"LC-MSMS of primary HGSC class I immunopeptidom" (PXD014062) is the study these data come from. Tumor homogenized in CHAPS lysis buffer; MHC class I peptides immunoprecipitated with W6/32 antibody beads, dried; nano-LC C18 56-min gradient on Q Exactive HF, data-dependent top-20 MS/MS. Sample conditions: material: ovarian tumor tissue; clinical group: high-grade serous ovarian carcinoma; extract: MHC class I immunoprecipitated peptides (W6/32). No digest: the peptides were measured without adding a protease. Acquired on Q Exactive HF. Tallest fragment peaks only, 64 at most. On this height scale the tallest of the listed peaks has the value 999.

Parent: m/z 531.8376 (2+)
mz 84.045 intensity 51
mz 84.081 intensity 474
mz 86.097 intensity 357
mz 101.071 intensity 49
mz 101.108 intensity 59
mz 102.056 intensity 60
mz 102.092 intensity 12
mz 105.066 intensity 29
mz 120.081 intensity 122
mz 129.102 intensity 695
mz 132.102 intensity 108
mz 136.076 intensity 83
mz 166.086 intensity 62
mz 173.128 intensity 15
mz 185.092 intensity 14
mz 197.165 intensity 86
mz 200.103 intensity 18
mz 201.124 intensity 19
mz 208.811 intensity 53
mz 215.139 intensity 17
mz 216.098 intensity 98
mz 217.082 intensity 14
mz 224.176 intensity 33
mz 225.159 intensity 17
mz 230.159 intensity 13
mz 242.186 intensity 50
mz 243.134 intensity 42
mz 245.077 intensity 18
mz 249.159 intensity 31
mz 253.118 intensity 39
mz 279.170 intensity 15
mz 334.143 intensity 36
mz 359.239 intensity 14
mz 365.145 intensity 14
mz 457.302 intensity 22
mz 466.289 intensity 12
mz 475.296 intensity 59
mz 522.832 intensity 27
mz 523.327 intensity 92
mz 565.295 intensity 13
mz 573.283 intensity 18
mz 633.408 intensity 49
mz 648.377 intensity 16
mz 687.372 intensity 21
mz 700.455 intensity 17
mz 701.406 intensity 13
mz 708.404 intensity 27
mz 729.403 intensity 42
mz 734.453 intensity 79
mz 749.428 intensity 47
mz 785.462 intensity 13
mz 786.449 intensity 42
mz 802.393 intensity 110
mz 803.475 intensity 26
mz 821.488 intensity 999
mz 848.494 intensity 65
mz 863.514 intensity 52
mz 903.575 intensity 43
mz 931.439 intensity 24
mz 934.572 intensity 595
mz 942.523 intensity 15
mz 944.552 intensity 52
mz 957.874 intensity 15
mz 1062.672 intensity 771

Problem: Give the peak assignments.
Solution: 821.488 = y7, 1062.672 = precursor, 934.572 = y8, 84.081 = imm(K-NH3), 86.097 = imm(L/I), 120.081 = imm(F), 132.102 = y1, 523.327 = precursor-NH3^2, 734.453 = y6, 101.108 = a1, 242.186 = b2, 633.408 = y5, 224.176 = b2-H2O, 522.832 = precursor-H2O^2, 803.475 = y7-H2O, 201.124 = internal LS, 225.159 = b2-NH3, 279.170 = y2, 173.128 = internal LS-CO, 466.289 = b8^2

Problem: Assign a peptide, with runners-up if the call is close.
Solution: KLSTVRVFL (firm, 99%)

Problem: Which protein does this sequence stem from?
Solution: LLGL scribble cell polarity complex component 2 (LLGL2, Q6P1M3), residues 462 to 470.